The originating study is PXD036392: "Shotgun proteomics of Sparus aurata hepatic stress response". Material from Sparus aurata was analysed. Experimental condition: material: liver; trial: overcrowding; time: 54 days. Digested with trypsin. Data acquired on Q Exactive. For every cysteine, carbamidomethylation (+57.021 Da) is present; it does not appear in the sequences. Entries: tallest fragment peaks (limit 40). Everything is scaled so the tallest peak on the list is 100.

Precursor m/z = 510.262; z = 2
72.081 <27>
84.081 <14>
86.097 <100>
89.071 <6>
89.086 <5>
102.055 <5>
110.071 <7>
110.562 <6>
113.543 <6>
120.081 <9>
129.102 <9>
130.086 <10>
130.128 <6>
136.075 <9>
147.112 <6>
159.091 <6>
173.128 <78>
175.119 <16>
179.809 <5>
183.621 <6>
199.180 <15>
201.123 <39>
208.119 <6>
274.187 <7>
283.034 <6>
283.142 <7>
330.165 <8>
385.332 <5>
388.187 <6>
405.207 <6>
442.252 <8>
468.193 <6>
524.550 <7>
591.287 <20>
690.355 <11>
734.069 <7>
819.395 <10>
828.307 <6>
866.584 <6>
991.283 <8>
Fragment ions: 72.081: immonium V; 86.097: immonium L/I; 102.055: immonium E; 159.091: immonium W; 173.128: a2; 175.119: y1; 201.123: b2; 330.165: b3; 405.207: y3; 591.287: y4; 690.355: y5; 819.395: y6
Match: SLEVWTER
Reliability: very strong, 99%
Other candidates: -
PTMs: none | Elemental formula: C45H70N12O15 | Calculated monoisotopic mass: 1018.5084 Da | Explained intensity: 61% | Bond coverage: 5 of 7 | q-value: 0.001 | From protein: Solute carrier family 2 member 2 (SLC2A2, A0A671YTL9) | Protein positions: 66-73 | Measured neutral mass: 1018.509 Da | Order taken from the database: S1-L2, T6-E7